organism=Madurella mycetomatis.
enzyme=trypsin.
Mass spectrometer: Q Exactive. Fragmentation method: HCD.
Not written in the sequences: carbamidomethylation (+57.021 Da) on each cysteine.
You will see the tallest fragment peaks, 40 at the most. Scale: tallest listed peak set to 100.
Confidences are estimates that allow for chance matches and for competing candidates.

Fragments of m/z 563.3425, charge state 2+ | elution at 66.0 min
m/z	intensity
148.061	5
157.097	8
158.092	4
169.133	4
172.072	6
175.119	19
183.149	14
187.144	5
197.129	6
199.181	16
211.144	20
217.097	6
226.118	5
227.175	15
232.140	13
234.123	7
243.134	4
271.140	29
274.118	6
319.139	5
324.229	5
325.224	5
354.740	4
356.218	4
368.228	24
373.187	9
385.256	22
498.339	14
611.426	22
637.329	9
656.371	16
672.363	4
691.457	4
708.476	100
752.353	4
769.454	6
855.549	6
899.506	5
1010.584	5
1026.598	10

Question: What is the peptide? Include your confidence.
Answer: VGNFPLLPLR, 99%

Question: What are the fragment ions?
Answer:
| m/z | ion |
|---|---|
| 157.097 | b(2) |
| 158.092 | y(1)-NH3 |
| 172.072 | internal-GN |
| 175.119 | y(1) |
| 183.149 | internal-PL-CO |
| 199.181 | internal-LL-CO |
| 211.144 | internal-PL |
| 227.175 | internal-LL |
| 271.140 | b(3) |
| 319.139 | internal-GNF |
| 324.229 | internal-PLL |
| 354.740 | y(6)^2 |
| 368.228 | y(3)-NH3 |
| 385.256 | y(3) |
| 498.339 | y(4) |
| 611.426 | y(5) |
| 691.457 | y(6)-NH3 |
| 708.476 | y(6) |
| 855.549 | y(7) |
| 1026.598 | y(9) |

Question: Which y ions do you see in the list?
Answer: y1, y3, y4, y5, y6, y7 and y9.